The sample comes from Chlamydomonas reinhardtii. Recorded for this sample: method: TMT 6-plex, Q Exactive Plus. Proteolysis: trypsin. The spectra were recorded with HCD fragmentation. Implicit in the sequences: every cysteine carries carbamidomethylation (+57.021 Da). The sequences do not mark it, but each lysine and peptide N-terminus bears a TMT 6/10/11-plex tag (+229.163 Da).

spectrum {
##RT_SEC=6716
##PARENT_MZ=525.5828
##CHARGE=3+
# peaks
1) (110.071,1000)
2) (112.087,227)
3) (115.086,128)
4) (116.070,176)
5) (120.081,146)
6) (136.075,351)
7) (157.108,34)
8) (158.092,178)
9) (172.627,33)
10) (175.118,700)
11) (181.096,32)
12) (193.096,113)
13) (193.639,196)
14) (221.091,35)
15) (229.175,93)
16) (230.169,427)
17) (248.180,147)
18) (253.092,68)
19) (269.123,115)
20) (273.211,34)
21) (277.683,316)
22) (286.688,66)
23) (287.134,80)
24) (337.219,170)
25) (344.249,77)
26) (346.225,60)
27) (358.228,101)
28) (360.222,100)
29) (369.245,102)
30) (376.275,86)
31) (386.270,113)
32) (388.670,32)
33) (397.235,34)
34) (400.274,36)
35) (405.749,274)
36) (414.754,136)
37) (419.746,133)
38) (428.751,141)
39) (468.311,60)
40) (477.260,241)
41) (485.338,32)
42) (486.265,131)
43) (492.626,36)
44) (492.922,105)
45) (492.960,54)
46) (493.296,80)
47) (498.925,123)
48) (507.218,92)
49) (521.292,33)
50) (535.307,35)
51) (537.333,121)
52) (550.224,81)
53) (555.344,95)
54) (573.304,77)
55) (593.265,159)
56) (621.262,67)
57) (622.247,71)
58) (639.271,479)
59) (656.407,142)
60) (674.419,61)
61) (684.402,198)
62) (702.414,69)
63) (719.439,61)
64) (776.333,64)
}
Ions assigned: 110.071: imm H; 175.118: y1; 639.271: y5; 230.169: cleaved tag; 136.075: imm Y; 277.683: b3-H3PO4++; 477.260: b6-H3PO4++; 112.087: imm R-NH3; 193.639: b1++; 158.092: y1-NH3; 120.081: imm F; 419.746: b5-H3PO4++; 386.270: b1; 193.096: internal GY-CO; 492.922: p-H3PO4+++; 507.218: y4-NH3; 287.134: y2-NH3; 622.247: y5-NH3; 253.092: internal HD; 621.262: y5-H2O; 776.333: y6; 468.311: b2-NH3; 221.091: internal GY; 157.108: y1-H2O; 388.670: y6++; 485.338: b2
First choice: RVS(ph)FHDGYER, 99%
Modifications: phosphorylation on S3 | Elemental formula: C63[13C]4H101N19[15N]O22P | Intensity explained: 59% | Bond coverage: 5 of 9 | From protein: Uncharacterized protein (CHLRE_02g147750v5, A0A2K3E3S5) | Precursor neutral mass: 1573.727 Da | Order not fixed by the main ion series: S3-F4, D6-E9